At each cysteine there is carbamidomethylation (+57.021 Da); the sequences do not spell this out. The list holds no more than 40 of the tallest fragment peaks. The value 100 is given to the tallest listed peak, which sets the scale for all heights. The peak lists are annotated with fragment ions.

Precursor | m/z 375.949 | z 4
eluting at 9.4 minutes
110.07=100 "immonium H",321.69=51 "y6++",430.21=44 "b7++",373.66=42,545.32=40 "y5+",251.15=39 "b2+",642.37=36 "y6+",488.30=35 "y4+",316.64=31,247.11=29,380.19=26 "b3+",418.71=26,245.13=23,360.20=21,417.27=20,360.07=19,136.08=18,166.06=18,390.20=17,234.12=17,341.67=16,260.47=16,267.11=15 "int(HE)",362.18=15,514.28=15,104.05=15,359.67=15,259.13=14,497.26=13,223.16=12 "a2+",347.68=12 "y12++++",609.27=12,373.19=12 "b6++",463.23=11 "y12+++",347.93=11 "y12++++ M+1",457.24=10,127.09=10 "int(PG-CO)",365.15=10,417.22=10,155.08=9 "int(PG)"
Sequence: LHELHDNPGANRK
Match confidence: 99%
Modifications: none
Intensity explained: 51%
Backbone bonds with an ion: 7 of 12
Protein: Large ribosomal subunit protein uL15 (rplO, A1B047)
Organism: Paracoccus denitrificans

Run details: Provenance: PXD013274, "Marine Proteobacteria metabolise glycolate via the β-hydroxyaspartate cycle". Species: Paracoccus denitrificans PD1222. Sample conditions: strain: PD1222; material: cells; time: mid-exponential phase; extract: SDS lysate, tryptic peptides (SP3). Digest: trypsin. Instrument used: Q Exactive.